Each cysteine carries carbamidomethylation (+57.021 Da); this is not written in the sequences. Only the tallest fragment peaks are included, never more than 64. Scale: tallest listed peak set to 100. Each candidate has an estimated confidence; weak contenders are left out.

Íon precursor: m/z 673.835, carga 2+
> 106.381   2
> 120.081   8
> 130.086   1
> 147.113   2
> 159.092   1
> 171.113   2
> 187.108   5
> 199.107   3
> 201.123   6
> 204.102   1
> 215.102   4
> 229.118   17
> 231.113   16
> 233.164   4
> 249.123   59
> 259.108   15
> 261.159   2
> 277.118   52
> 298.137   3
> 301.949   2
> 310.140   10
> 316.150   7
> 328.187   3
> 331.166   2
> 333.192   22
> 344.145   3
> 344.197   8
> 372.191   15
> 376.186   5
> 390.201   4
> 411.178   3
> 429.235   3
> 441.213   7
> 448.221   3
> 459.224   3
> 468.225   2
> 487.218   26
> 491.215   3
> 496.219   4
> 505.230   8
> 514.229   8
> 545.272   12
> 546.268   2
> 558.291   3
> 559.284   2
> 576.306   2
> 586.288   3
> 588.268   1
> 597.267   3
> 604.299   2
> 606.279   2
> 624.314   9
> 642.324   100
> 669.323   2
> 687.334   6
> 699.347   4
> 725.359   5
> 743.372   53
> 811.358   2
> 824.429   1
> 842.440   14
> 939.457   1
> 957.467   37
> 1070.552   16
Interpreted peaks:
  147.113 y1
  333.192 y2
  448.221 y3
  545.272 y4
  642.324 y5
  743.372 y6
  372.191 y6++
  842.440 y7
  957.467 y8
  1070.552 y9
  277.118 b2
  390.201 b3
  505.230 b4
  604.299 b5
  130.086 y1-NH3
  624.314 y5-H2O
  725.359 y6-H2O
  824.429 y7-H2O
  939.457 y8-H2O
  259.108 b2-H2O
  487.218 b4-H2O
  586.288 b5-H2O
  687.334 b6-H2O
  249.123 a2
  576.306 a5
  171.113 TP-CO internal
  187.108 DV-CO internal
  199.107 TP internal
  201.123 VT internal
  215.102 DV internal
  229.118 ID internal
  233.164 FI-CO internal
  261.159 FI internal
  298.137 DVT-H2O internal
  310.140 PPD internal
  316.150 DVT internal
  328.187 IDV internal
  376.186 FID internal
  429.235 IDVT internal
  496.219 PPDW internal
  120.081 Imm-F
  159.092 Imm-W
Top hit: EFIDVTPPDWK
Certainty: confident
Modified residues: none; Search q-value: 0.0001; Measured neutral mass: 1345.655 Da

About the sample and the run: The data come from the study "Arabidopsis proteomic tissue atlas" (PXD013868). The origin of the sample is Arabidopsis thaliana. Experimental condition: strain: Columbia-0; genotype: wild type. Digested with trypsin. The mass spectrometer used was Q Exactive HF, with HCD as the fragmentation method.